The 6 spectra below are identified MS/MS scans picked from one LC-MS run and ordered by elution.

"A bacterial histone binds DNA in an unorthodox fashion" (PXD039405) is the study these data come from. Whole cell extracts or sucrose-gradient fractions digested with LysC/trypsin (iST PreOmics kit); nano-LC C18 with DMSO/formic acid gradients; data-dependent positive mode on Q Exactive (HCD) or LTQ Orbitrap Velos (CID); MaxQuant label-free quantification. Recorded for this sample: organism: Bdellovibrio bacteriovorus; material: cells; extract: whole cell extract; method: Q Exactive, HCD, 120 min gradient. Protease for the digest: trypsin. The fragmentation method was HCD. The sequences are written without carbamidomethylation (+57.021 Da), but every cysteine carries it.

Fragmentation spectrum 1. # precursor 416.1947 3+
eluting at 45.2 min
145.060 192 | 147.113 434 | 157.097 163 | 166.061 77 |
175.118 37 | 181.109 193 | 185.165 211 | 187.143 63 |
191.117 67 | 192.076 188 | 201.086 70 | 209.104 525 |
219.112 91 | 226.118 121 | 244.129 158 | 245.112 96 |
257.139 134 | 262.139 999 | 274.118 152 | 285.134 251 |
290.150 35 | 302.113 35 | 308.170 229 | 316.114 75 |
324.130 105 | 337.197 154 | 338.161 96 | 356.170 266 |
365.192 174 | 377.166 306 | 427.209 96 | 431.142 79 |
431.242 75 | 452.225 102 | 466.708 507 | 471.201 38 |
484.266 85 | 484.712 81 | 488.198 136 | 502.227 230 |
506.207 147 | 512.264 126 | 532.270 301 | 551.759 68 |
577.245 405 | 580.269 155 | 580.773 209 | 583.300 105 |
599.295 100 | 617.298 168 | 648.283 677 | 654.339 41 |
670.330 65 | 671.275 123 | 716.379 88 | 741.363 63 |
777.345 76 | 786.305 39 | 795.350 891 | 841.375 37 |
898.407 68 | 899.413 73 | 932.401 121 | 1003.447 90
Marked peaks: 147.113: y1; 262.139: y2; 377.166: y3; 506.207: y4; 577.245: y5; 648.283: y6; 795.350: y7; 932.401: y8; 466.708: y8^2+; 1003.447: y9; 502.227: y9^2+; 551.759: y10^2+; 580.269: y11^2+; 145.060: b2; 244.129: b3; 452.225: b5; 599.295: b6; 670.330: b7; 741.363: b8; 245.112: y2-NH3; 488.198: y4-H2O; 777.345: y7-H2O; 226.118: b3-H2O; 157.097: int. GV; 181.109: int. AH-CO; 191.117: int. FA-CO; 201.086: int. AE; 209.104: int. AH; 219.112: int. FA; 257.139: int. HF-CO; 285.134: int. HF; 290.150: int. FAA; 308.170: int. VAH; 316.114: int. AED; 356.170: int. AHF; 365.192: int. GVAH; 427.209: int. AHFA; 431.142: int. AEDD; 580.773: y11^2+ isotope
Possible sequences:
  SGVAHFAAEDDK, probability 99%
Mods: none
Monoisotopic mass: 1245.5626 Da
Error: -0.2 ppm
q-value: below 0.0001
Measured neutral mass: 1245.562 Da

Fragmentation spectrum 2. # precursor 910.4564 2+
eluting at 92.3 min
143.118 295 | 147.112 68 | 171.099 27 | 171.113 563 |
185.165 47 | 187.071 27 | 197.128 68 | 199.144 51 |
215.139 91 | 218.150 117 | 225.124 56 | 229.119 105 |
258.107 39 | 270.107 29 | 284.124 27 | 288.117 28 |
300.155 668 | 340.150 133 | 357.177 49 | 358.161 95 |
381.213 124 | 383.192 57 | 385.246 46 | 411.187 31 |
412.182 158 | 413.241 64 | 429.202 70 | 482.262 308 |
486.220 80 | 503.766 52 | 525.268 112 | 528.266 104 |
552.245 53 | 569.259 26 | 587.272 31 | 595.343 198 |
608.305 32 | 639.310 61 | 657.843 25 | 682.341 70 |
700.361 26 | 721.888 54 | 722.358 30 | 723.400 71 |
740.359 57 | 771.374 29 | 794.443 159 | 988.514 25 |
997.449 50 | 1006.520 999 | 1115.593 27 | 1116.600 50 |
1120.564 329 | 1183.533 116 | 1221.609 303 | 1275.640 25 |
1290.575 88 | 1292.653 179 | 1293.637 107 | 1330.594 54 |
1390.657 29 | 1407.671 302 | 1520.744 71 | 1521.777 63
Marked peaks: 147.112: y1; 218.150: y2; 381.213: y3; 482.262: y4; 595.343: y5; 723.400: y6; 794.443: y7; 1006.520: y9; 503.766: y9^2+; 1120.564: y10; 1221.609: y11; 1292.653: y12; 1407.671: y13; 1520.744: y14; 171.113: b2; 300.155: b3; 413.241: b4; 528.266: b5; 700.361: b7; 988.514: y9-H2O; 1275.640: y12-NH3; 1390.657: y13-NH3; 682.341: b7-H2O; 143.118: a2; 385.246: a4; 187.071: int. DA; 197.128: int. IT-H2O; 215.139: int. IT; 229.119: int. VE; 270.107: int. DAT-H2O; 284.124: int. PDA; 288.117: int. DAT; 340.150: int. EID-H2O; 358.161: int. EID; 412.182: int. PDAQ; 525.268: int. PDAQI
Possible sequences:
  AVEIDATNPDAQITYAK, probability 99%
Mods: none
Monoisotopic mass: 1818.9000 Da
Error: -0.9 ppm
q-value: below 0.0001
Protein's organism: Bdellovibrio bacteriovorus
Measured neutral mass: 1818.898 Da

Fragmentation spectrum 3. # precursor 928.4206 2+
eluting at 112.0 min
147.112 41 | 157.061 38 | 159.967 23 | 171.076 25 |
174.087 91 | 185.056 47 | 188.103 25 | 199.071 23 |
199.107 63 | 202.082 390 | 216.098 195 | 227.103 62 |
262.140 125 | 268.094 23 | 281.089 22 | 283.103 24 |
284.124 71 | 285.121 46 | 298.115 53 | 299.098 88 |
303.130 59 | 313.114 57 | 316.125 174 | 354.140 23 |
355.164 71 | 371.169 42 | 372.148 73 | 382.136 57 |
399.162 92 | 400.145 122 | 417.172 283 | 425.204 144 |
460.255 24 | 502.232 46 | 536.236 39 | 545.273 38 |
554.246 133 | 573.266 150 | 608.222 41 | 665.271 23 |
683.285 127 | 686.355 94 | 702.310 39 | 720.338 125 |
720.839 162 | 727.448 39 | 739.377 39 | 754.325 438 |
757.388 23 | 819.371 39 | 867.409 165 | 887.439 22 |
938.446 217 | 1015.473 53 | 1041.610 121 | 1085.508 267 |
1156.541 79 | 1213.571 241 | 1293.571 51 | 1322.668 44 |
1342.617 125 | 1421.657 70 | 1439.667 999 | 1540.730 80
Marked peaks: 147.112: y1; 262.140: y2; 425.204: y3; 554.246: y4; 683.285: y5; 754.325: y6; 867.409: y7; 938.446: y8; 1085.508: y9; 1156.541: y10; 1213.571: y11; 1342.617: y12; 1439.667: y13; 720.338: y13^2+; 202.082: b2; 316.125: b3; 417.172: b4; 536.236: y4-H2O; 665.271: y5-H2O; 1421.657: y13-H2O; 819.371: y15-NH3^2+; 185.056: b2-NH3; 298.115: b3-H2O; 299.098: b3-NH3; 399.162: b4-H2O; 400.145: b4-NH3; 174.087: a2; 188.103: int. NT-CO; 199.107: int. TP; 216.098: int. NT; 227.103: int. PE; 284.124: int. PEG; 285.121: int. SNT-H2O; 303.130: int. SNT; 355.164: int. PEGA; 502.232: int. PEGAF; 573.266: int. PEGAFA; 720.839: y13^2+ isotope
Possible sequences:
  NSNTPEGAFAIAEEYDK, probability 99%
Mods: none
Monoisotopic mass: 1854.8272 Da
Error: -0.3 ppm
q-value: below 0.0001
Measured neutral mass: 1854.827 Da

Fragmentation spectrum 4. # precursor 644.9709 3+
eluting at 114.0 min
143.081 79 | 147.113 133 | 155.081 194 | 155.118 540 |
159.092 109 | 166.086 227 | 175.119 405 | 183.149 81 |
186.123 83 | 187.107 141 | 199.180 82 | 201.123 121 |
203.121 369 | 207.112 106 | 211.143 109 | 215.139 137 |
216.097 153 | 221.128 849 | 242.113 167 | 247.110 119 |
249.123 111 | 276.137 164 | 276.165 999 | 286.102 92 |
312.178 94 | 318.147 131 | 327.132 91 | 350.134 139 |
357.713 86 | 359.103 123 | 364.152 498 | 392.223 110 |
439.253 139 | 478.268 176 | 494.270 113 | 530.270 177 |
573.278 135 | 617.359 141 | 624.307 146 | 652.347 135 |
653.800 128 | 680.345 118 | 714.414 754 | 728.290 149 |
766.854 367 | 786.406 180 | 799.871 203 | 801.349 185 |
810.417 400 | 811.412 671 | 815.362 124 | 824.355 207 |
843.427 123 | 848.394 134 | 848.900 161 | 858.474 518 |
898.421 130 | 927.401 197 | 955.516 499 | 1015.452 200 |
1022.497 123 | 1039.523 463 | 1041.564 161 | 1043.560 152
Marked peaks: 175.119: y1; 276.165: y2; 617.359: y5; 714.414: y6; 357.713: y6^2+; 858.474: y8; 955.516: y9; 478.268: y9^2+; 573.278: y15^3+; 216.097: b2; 728.290: b6; 392.223: y7-H2O^2+; 242.113: int. SPG; 350.134: int. YDA; 439.253: int. PLLD
Possible sequences:
  TNYDAYYSPGSPLLDTR, probability 99%
Mods: none
Monoisotopic mass: 1931.8901 Da
Error: +0.4 ppm
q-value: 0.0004
Protein's organism: Escherichia coli
Measured neutral mass: 1931.891 Da

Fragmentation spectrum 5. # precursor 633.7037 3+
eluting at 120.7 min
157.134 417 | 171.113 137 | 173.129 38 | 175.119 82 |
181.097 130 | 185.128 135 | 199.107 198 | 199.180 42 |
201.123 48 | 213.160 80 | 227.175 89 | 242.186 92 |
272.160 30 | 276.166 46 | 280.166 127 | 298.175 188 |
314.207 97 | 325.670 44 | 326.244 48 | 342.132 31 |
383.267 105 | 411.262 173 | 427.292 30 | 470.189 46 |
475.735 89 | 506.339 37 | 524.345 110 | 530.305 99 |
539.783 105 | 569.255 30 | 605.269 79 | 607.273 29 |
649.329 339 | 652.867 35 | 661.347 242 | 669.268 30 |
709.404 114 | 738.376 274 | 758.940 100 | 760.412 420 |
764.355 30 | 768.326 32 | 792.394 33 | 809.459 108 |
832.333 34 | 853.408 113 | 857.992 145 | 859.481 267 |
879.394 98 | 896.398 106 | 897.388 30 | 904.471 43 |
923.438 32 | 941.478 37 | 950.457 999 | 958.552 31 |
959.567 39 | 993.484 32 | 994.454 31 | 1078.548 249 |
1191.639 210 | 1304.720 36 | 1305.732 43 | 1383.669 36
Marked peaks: 175.119: y1; 738.376: y6; 853.408: y7; 950.457: y8; 475.735: y8^2+; 1078.548: y9; 539.783: y9^2+; 1191.639: y10; 1304.720: y11; 652.867: y11^2+; 709.404: y12^2+; 758.940: y13^2+; 809.459: y14^2+; 857.992: y15^2+; 185.128: b2; 157.134: a2; 171.113: int. PT-CO; 173.129: int. TV-CO; 181.097: int. PT-H2O; 199.107: int. PT; 199.180: int. LI-CO; 201.123: int. TV; 213.160: int. VL; 227.175: int. LI; 242.186: int. LK; 280.166: int. PTV-H2O; 298.175: int. PTV; 314.207: int. TVL; 326.244: int. VLI; 411.262: int. IPTV; 427.292: int. TVLI; 524.345: int. PTVLI; 1305.732: y11 isotope
Possible sequences:
  AIPTVLILKPDGTELYR, probability 99%
Mods: none
Monoisotopic mass: 1898.0877 Da
Error: +0.8 ppm
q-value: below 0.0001
Protein's organism: Bdellovibrio bacteriovorus
Measured neutral mass: 1898.089 Da
Likely co-fragmented peptide: IASLSPEDQVVVMQNLR [z=3] - 272.160: b3; 530.305: y4; 661.347: y5; 760.412: y6; 859.481: y7; 958.552: y8

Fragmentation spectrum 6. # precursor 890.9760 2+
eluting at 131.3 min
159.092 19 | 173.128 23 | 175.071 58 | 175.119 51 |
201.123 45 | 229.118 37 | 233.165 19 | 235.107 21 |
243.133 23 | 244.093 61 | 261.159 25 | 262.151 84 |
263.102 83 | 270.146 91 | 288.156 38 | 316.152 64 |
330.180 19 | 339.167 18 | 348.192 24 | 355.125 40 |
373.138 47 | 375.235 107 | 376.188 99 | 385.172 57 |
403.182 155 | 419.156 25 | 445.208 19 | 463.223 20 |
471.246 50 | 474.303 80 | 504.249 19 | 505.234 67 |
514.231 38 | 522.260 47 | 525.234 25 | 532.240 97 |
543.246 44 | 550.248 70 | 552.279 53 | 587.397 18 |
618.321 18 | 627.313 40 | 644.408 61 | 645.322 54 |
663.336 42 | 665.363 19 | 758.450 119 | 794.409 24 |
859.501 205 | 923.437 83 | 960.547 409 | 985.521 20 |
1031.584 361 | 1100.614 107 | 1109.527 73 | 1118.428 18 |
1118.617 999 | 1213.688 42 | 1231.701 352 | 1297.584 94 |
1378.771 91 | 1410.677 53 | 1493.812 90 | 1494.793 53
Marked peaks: 175.119: y1; 262.151: y2; 375.235: y3; 474.303: y4; 644.408: y6; 758.450: y7; 859.501: y8; 960.547: y9; 1031.584: y10; 1118.617: y11; 1231.701: y12; 1378.771: y13; 175.071: b2; 288.156: b3; 403.182: b4; 550.248: b5; 663.336: b6; 1100.614: y11-H2O; 1213.688: y12-H2O; 270.146: b3-H2O; 385.172: b4-H2O; 532.240: b5-H2O; 645.322: b6-H2O; 522.260: a5; 173.128: int. SL-CO; 201.123: int. SL; 229.118: int. LD; 233.165: int. FL-CO; 235.107: int. DF-CO; 261.159: int. FL; 263.102: int. DF; 316.152: int. SLD; 330.180: int. FLS-H2O; 348.192: int. FLS; 376.188: int. LDF
Possible sequences:
  SSLDFLSATTNGLVLSR, probability 99%
Mods: none
Monoisotopic mass: 1779.9367 Da
Error: +0.4 ppm
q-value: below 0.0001
Protein's organism: Bdellovibrio bacteriovorus
Measured neutral mass: 1779.937 Da